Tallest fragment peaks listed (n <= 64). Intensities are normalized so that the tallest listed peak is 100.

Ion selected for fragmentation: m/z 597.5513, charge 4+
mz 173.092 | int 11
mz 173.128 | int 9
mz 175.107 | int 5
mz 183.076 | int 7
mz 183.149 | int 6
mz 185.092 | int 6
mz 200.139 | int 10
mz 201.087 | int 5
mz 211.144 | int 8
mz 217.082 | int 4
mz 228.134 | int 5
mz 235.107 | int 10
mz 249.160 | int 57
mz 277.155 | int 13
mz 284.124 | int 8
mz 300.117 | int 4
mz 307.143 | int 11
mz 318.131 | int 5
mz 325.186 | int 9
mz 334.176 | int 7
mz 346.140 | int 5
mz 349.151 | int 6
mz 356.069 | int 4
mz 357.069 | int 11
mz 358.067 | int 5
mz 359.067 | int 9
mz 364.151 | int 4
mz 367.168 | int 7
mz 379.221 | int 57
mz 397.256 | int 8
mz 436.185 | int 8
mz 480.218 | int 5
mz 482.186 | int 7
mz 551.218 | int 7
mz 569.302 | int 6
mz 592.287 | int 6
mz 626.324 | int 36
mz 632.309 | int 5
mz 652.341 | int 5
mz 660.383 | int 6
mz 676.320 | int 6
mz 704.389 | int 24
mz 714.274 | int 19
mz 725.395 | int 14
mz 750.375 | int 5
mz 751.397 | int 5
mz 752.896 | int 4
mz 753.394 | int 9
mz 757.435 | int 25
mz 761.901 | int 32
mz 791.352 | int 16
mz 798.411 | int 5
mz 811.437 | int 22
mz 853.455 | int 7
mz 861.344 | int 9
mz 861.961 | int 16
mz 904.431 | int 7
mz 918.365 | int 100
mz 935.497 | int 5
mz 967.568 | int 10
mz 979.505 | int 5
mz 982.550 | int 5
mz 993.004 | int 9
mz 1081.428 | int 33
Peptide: EATTDFTVDSRPLTQVGGDHIK - high
Formula: C102H163N29O37
Precursor error: -0.2 ppm
Cleavages seen: 13 of 21
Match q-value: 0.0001
Protein: Filamin-B (FLNB, O75369)
Organism: Homo sapiens
Observed mass: 2386.176 Da
Residues the ladder does not order: S10-T14, G18-D19, H20-K22
Fragment assignments: {"397.256": "y3", "569.302": "y5", "626.324": "y6", "725.395": "y7", "853.455": "y8", "704.389": "y13²⁺", "761.901": "y14²⁺", "811.437": "y15²⁺", "861.961": "y16²⁺", "935.497": "y17²⁺", "993.004": "y18²⁺", "753.394": "y21³⁺", "201.087": "b2", "752.896": "y14-H2O²⁺", "183.076": "b2-H2O", "284.124": "b3-H2O", "173.092": "a2", "300.117": "internal TTD-H2O", "318.131": "internal TTD", "346.140": "internal TDF-H2O", "364.151": "internal TDF"}
Probable second peptide in the scan: IYGFYDEC(cam)K [z=2] - b2 277.155, y2 307.143, b3 334.176, y3 436.185, y5 714.274, y6 861.344, y7 918.365, y8 1081.428

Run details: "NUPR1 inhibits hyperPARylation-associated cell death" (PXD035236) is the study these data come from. Taxonomy: Homo sapiens. Sample details: strain: MiaPaCa-2; material: cell lysate immunoprecipitate; genotype: Flag-NUPR1 overexpression; treatment: control (complete DMEM); time: 24 h; extract: anti-Flag immunoprecipitation. Digested with trypsin. Recorded with HCD fragmentation (instrument: Q Exactive Plus).